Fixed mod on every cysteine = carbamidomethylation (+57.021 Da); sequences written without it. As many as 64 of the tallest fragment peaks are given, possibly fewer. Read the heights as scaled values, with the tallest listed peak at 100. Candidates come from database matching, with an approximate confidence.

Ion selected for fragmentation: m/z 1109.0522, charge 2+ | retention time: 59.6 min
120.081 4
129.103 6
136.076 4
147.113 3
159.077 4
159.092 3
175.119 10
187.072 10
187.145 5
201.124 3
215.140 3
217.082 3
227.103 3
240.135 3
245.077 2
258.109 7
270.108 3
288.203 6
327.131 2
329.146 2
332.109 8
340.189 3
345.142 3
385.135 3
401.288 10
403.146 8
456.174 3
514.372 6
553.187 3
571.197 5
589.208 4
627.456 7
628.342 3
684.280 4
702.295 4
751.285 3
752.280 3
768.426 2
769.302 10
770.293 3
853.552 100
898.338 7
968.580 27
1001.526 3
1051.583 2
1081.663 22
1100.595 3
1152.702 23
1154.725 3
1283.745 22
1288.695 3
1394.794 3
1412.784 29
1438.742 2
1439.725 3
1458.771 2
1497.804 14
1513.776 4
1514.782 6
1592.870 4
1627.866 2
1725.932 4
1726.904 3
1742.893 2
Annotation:
y1 +R 175.119
y2 +L 288.203
y3 +L 401.288
y4 +L 514.372
y5 +L 627.456
y7 +PE 853.552
y8 +D 968.580
y9 +L 1081.663
y10 +A 1152.702
y11 +M 1283.745
y12 +E 1412.784
b3-H2O 270.108
internal-AS 159.077
internal-SE 217.082
internal-PE 227.103
internal-ED 245.077
internal-SED 332.109
internal-PEL 340.189
internal-ASED 403.146
Top hit: EASEDLCEMALDPELLLLR
Confidence: medium
Close rivals: EASDELCEMALDPELLLLR [very low]

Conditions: The sample derives from Homo sapiens. Fragmentation was carried out by HCD.